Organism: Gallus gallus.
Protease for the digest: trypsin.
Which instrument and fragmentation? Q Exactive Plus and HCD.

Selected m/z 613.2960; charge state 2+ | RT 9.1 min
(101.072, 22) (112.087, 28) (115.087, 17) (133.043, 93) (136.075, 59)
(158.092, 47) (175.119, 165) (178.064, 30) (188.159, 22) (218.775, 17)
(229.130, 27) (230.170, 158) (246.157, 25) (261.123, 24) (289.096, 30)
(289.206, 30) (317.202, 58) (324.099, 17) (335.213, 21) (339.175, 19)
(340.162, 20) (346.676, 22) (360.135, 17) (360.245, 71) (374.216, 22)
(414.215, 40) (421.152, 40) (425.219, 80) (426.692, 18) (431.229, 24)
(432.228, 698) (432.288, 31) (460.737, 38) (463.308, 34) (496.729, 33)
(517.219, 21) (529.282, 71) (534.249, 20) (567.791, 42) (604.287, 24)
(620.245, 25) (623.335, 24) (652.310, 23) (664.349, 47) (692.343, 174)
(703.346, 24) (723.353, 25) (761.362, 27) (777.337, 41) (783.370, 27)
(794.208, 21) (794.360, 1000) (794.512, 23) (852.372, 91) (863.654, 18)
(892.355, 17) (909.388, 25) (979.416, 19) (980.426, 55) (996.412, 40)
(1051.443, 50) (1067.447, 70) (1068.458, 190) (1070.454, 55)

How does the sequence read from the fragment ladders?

Taking the precursor at m/z 613.2960 with its charge of 2+, we get a neutral mass of 1224.577 Da.

The y series is read from the C-terminus and starts from water plus a proton (19.018):
y1 175.119: +156.101 = R
y2 246.157: +71.038 = A
y3 374.216: +128.059 = Q
y4 534.249: +160.033 = C(+57.02)
y6 794.360: +260.111 = a gap that could be L/I + M(+15.99), or P + Y
y7 909.388: +115.028 = D
From the final y ion to the full peptide (MH+): 316.20 = S with the terminal +229.16

b series, read from the N-terminus, beginning at a proton (1.007):
b1 317.202: +316.195 = S with the terminal +229.16
b2 432.228: +115.026 = D
b3 529.282: +97.054 = P
b4 692.343: +163.061 = Y
b5 852.372: +160.029 = C(+57.02)
b6 980.426: +128.054 = Q
Subtracting water and the last b ion from MH+: 227.15 = a gap that could be A + R

(+229.16)-SDPYC(+57.02)QAR, calculated mass 1224.576 Da, is the peptide that was matched.

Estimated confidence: near certain, 99%
Interpreted peaks: immonium Q (101.072), immonium R-NH3 (112.087), immonium C(cam) (133.043), immonium Y (136.075), y1-NH3 (158.092), y1 (175.119), y2-NH3 (229.130), whole tag (230.170), y2 (246.157), PY internal (261.123), C(+57.02)Q internal (289.096), a1 (289.206), b1 (317.202), YC(+57.02) internal (324.099), C(+57.02)QA internal (360.135), y3 (374.216), b2-H2O (414.215), PYC(+57.02) internal (421.152), b2 (432.228), y4-NH3 (517.219), b3 (529.282), y4 (534.249), prec-H2O^2 (604.287), PYC(+57.02)QA internal (620.245), a4 (664.349), b4 (692.343), y6-NH3 (777.337), y6 (794.360), b5 (852.372), y7-NH3 (892.355), y7 (909.388), b6 (980.426)